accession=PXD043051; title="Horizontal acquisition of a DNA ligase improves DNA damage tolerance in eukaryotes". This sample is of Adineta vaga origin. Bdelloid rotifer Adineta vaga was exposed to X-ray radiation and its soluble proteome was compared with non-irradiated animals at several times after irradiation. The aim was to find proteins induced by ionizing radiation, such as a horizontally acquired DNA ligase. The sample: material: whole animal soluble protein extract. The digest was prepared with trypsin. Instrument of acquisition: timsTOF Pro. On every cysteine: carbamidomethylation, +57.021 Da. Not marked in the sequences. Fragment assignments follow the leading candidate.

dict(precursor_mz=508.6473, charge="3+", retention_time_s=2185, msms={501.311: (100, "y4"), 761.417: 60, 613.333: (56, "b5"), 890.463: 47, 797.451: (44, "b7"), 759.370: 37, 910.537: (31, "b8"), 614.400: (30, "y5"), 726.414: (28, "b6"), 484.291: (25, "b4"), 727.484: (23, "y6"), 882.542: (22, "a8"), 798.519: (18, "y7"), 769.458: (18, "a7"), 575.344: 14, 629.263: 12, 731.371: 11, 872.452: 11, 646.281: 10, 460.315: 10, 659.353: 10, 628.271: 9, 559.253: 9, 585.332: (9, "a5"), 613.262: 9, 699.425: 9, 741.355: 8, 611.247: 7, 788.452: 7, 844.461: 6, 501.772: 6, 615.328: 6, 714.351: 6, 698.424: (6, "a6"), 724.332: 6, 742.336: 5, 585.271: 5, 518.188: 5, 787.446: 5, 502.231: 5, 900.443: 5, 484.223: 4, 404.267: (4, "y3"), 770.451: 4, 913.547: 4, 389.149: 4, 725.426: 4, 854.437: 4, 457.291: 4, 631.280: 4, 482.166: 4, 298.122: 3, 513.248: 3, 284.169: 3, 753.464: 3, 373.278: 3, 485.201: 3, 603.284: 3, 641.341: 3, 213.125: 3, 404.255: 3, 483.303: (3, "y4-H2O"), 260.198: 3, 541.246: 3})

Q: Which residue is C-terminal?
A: Arginine, symbol R.

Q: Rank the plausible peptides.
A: RVVEEIAIIPTKR (confident, 99%)

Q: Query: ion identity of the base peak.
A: m/z 501.311 corresponds to y4, i.e. the last 4 residues (PTKR), charge 1+.